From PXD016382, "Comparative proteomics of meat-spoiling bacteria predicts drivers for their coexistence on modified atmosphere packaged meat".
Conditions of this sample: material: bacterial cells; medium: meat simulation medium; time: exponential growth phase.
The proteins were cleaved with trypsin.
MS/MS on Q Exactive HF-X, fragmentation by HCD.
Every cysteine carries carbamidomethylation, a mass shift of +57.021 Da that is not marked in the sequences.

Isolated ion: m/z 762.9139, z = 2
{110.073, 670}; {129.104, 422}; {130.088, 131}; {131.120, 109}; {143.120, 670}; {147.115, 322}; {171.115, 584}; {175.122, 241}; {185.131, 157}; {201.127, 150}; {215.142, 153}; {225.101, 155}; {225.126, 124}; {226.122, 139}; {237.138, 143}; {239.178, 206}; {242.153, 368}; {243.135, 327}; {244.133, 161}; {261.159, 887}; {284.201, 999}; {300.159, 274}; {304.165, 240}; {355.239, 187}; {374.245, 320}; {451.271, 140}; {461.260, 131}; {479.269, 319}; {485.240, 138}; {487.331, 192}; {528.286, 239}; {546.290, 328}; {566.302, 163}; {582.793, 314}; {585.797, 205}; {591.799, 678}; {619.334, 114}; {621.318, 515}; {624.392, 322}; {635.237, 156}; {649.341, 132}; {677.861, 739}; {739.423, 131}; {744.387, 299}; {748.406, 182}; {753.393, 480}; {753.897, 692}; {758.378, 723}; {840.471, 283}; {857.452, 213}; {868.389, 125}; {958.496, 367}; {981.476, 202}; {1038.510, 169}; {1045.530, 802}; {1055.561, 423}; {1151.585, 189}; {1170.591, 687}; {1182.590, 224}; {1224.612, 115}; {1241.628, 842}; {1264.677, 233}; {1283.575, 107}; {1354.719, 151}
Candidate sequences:
1. GIIADSQTDHLINK (prob. 0.99)
Molecular formula: C65H109N19O23
Precursor mass error: +12.4 ppm
Bond coverage: 11 of 13
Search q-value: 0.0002
Protein's organism: Carnobacterium maltaromaticum
Measured neutral mass: 1523.813 Da
Residues whose order the peaks leave open: G1-I2, S6-Q7
Fragment annotation: imm. H (110.073) | y1-H2O (129.104) | y1-NH3 (130.088) | a2 (143.120) | y1 (147.115) | b2 (171.115) | int(IA) (185.131) | y2-NH3 (244.133) | y2 (261.159) | b3 (284.201) | int(IAD) (300.159) | b4 (355.239) | y3 (374.245) | int(DHLI) (479.269) | y4 (487.331) | y9++ (528.286) | y10++ (585.797) | y11++ (621.318) | y5 (624.392) | y12++ (677.861) | y6 (739.423) | y7 (840.471) | y9 (1055.561) | b11 (1151.585) | y10 (1170.591) | y11-NH3 (1224.612) | y11 (1241.628) | b12 (1264.677) | y12 (1354.719)